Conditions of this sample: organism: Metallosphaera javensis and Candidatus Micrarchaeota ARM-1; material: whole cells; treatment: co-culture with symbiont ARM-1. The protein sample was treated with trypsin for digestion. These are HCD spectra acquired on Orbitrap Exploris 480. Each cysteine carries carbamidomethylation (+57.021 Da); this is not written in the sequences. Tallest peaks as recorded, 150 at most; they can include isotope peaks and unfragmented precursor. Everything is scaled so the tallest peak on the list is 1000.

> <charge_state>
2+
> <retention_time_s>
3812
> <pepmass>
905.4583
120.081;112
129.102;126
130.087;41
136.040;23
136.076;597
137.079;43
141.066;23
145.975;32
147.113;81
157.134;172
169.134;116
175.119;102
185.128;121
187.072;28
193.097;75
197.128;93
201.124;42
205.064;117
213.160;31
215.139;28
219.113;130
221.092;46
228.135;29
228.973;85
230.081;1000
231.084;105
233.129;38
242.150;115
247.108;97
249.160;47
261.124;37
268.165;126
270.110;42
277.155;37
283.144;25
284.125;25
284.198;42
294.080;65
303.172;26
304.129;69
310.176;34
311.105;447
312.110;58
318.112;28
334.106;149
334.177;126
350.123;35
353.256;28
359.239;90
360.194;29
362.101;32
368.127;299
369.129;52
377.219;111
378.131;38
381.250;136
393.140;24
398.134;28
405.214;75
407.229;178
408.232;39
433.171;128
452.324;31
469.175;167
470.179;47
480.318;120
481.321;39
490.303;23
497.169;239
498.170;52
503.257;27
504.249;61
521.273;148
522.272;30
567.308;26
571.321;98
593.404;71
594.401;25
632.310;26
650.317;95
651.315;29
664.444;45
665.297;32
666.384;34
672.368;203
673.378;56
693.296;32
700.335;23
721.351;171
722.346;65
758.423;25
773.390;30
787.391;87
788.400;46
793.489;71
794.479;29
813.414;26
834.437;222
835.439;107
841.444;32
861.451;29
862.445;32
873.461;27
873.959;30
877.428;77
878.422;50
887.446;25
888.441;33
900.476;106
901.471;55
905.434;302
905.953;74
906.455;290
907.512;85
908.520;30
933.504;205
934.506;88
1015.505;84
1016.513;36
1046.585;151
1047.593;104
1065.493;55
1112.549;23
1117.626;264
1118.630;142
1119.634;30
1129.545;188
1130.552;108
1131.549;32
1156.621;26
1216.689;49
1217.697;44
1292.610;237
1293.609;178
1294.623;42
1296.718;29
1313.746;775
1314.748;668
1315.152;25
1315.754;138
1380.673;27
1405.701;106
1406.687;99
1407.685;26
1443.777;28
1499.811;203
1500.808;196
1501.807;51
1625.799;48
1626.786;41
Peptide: YM[+15.9949]GEPVALVLAENPYK
Estimated probability: 99%
Cleavages seen: 14 of 15; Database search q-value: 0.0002; Measured neutral mass: 1808.902 Da; Order not fixed by the main ion series: Y1-M2
What each peak is: y1-H2O at 129.102, y1-NH3 at 130.087, immonium Y at 136.076, immonium Y isotope at 137.079, y1 at 147.113, AL-CO internal at 157.134, PV-CO internal at 169.134, AL internal at 185.128, GE internal at 187.072, PV internal at 197.128, M[+15.9949]G internal at 205.064, LV internal at 213.160, PY-CO internal at 233.129, b2-CH4SO at 247.108, PY internal at 261.124, PVA internal at 268.165, GEP internal at 284.125, VAL internal at 284.198, b3-CH4SO at 304.129, y2 at 310.176, b2 at 311.105, b2 isotope at 312.110, M[+15.9949]GE internal at 334.106, b3 at 368.127, b3 isotope at 369.129, PVAL internal at 381.250, y3 at 407.229, y3 isotope at 408.232, b4-CH4SO at 433.171, a4 at 469.175, a4 isotope at 470.179, PVALV internal at 480.318, PVALV internal isotope at 481.321, b4 at 497.169, b4 isotope at 498.170, y4-NH3 at 504.249, y4 at 521.273, y4 isotope at 522.272, PVALVL internal at 593.404, y5-H2O at 632.310, y5 at 650.317, y5 isotope at 651.315, a6 at 665.297, b6 at 693.296, b7-CH4SO at 700.335, y6 at 721.351, b8-CH4SO at 813.414, y7 at 834.437, y7 isotope at 835.439, precursor-CH4SO++ at 873.461, precursor-CH4SO++ isotope at 873.959, y8 at 933.504, y8 isotope at 934.506, y9 at 1046.585, y9 isotope at 1047.593, y10 at 1117.626, y10 isotope at 1118.630, y10 2nd isotope at 1119.634, y11 at 1216.689, y11 isotope at 1217.697, y12-NH3 at 1296.718, y12 at 1313.746, y12 isotope at 1314.748, y12 2nd isotope at 1315.754, y14 at 1499.811, y14 isotope at 1500.808, y14 2nd isotope at 1501.807